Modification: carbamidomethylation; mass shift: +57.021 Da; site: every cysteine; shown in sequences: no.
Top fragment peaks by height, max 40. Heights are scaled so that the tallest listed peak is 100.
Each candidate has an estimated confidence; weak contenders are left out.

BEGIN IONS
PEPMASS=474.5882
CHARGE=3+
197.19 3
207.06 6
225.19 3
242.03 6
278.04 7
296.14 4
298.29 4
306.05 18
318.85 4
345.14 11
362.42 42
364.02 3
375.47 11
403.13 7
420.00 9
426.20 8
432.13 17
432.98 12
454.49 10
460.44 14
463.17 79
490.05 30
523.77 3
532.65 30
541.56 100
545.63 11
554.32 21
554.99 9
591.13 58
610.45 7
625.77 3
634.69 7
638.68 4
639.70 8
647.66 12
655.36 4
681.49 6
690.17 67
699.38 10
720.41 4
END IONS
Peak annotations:
610.45 y5
362.42 y6(2+)
420.00 y7(2+)
541.56 y9(2+)
591.13 y10(2+)
634.69 y11(2+)
699.38 b6
426.20 b11(3+)
Best candidate: (+26)-QSVENDIHGLRK (confidence 0.85); or something unlisted (confidence 0.15)
Modified residues: an acetaldehyde adduct on the N-terminus
Precursor error: +0.3 ppm
Matched intensity: 36%
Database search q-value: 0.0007
From protein: Keratin, type I cytoskeletal 18 (KRT18, P05783)
Residues: 176-187
Species: Homo sapiens
Order taken from the database: E4-N5, H8-R11

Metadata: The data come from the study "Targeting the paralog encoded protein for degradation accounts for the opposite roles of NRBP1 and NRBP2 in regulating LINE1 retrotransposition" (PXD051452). Biological source: Homo sapiens. Sample details: strain: MCF-7; material: cells; extract: immunoprecipitate, in-gel trypsin digest. The peptides result from digestion with trypsin. Fragments were measured at unit resolution, so match them within 0.5 m/z.